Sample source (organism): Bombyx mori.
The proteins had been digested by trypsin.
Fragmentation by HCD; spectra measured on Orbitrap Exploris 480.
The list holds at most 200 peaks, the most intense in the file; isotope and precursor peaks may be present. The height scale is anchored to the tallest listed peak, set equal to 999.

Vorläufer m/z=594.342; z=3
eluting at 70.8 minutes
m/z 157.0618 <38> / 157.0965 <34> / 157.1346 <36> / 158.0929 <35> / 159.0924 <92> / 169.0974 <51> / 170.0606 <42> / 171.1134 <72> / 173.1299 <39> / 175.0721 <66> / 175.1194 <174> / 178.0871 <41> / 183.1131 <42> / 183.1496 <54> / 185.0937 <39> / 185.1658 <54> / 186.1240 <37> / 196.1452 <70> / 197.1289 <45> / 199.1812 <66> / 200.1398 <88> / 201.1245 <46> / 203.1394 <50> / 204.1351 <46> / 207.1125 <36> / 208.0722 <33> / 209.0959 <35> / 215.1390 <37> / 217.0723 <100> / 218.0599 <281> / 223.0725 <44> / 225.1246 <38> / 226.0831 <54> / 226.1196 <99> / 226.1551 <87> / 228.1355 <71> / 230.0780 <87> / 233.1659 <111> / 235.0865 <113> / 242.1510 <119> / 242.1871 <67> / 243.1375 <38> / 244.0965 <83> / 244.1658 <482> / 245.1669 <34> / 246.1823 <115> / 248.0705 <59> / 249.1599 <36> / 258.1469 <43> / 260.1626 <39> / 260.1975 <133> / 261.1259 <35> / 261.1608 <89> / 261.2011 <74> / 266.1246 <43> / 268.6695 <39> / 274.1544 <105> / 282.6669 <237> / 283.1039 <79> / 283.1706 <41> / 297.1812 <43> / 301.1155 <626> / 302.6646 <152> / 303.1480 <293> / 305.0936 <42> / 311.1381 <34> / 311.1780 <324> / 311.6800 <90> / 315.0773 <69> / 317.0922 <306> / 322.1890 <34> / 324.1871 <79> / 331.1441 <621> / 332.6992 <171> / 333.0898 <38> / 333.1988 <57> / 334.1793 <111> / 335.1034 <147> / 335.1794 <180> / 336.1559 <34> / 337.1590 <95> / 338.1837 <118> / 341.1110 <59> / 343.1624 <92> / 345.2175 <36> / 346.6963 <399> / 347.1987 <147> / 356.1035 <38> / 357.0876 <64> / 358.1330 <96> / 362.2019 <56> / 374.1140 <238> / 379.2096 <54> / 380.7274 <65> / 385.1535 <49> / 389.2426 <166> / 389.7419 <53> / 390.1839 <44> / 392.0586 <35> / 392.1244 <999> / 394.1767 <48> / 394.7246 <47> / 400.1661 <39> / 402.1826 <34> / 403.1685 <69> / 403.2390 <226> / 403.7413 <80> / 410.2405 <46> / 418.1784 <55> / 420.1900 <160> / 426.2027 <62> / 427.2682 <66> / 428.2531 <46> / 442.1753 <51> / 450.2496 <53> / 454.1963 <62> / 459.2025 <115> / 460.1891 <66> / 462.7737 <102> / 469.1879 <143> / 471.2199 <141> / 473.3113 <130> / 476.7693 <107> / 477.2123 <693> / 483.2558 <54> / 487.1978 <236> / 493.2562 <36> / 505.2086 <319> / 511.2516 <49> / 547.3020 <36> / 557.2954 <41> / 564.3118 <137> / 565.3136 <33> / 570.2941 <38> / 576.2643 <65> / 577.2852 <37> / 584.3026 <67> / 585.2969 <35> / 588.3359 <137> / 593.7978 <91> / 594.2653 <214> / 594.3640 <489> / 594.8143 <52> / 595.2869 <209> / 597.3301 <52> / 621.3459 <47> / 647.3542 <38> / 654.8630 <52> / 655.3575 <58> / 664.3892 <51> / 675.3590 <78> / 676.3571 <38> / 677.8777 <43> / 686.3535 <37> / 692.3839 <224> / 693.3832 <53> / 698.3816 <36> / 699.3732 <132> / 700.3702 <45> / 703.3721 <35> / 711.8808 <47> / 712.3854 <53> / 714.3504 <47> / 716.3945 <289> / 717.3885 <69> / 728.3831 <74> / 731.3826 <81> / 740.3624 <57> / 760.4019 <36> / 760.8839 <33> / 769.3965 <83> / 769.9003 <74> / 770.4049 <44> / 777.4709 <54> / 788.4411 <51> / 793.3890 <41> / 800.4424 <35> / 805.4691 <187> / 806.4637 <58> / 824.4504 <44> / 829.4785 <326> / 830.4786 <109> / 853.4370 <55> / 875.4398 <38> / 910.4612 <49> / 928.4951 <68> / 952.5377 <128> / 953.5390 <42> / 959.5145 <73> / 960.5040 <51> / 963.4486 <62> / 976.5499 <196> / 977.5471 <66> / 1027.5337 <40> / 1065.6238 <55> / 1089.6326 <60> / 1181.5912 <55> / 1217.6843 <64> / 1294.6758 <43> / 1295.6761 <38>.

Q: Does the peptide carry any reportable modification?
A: No modifications to list.

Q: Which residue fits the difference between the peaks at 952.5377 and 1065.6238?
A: The spacing of 113.0861 matches leucine or isoleucine (L/I), whose residue mass is 113.0841.

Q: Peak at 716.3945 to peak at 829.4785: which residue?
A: The match is leucine or isoleucine (L/I): gap 113.0840, residue mass 113.0841.

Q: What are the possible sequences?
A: KNIAHGALFLQDNLVK
Match confidence: confident

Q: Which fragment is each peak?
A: 226.12 = b2-NH3, 242.15 = int. GAL, 246.18 = y2, 266.12 = int. AHG, 274.15 = b5-NH3++, 282.67 = b5++, 283.17 = b5++ 13C, 302.66 = b6-NH3++, 311.18 = b6++, 311.68 = b6++ 13C, 322.19 = int. IAH, 338.18 = b7-NH3++, 343.16 = int. DNL, 346.70 = b7++, 347.20 = b7++ 13C, 379.21 = int. IAHG, 394.72 = b8-NH3++, 403.24 = b8++, 403.74 = b8++ 13C, 410.24 = b4-NH3, 427.27 = b4, 471.22 = int. LQDN, 473.31 = y4, 476.77 = b9++, 547.30 = b5-NH3, 588.34 = y5, 621.35 = b6, 654.86 = b12++, 664.39 = a7, 675.36 = b7-NH3, 676.36 = b7-NH3 13C, 677.88 = y12++, 692.38 = b7, 693.38 = b7 13C, 698.38 = y6-H2O, 699.37 = y6-NH3, 700.37 = y6-NH3 13C, 703.37 = b13-NH3++, 711.88 = b13++, 712.39 = b13++ 13C, 716.39 = y6, 777.47 = a8, 788.44 = b8-NH3, 805.47 = b8, 829.48 = y7, 830.48 = y7 13C, 952.54 = b9, 953.54 = b9 13C, 959.51 = y8-NH3, 976.55 = y8, 977.55 = y8 13C, 1065.62 = b10, 1089.63 = y9, 1217.68 = y11